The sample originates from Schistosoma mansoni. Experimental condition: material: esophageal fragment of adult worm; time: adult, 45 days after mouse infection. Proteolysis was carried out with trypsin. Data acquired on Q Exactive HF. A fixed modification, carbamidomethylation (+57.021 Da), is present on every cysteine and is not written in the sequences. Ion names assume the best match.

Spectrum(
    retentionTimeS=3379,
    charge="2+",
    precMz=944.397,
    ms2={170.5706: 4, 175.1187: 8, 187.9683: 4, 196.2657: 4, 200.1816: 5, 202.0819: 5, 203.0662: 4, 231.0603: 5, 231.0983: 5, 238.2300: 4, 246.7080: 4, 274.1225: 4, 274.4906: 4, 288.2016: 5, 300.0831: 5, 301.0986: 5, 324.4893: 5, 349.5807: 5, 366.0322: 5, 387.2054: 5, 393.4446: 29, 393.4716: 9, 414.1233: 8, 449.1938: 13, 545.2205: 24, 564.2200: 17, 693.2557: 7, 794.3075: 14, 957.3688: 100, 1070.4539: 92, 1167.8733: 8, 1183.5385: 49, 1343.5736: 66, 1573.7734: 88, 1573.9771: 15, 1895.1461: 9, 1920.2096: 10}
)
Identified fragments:
957.3688  y7
1070.4539  y8
1343.5736  y10
1183.5385  y9
545.2205  b5
564.2200  y4
794.3075  y6
449.1938  y3
414.1233  b4-H2O
175.1187  y1
693.2557  y5
231.0603  b2
300.0831  b3-H2O
202.0819  internal SN
231.0983  internal TE
387.2054  internal LCI
203.0662  a2
274.1225  internal LC
Assignment: DDSNLCIIYTEDNCR, 0.99
Monoisotopic mass: 1886.7775 Da; Bonds covered: 10 of 14; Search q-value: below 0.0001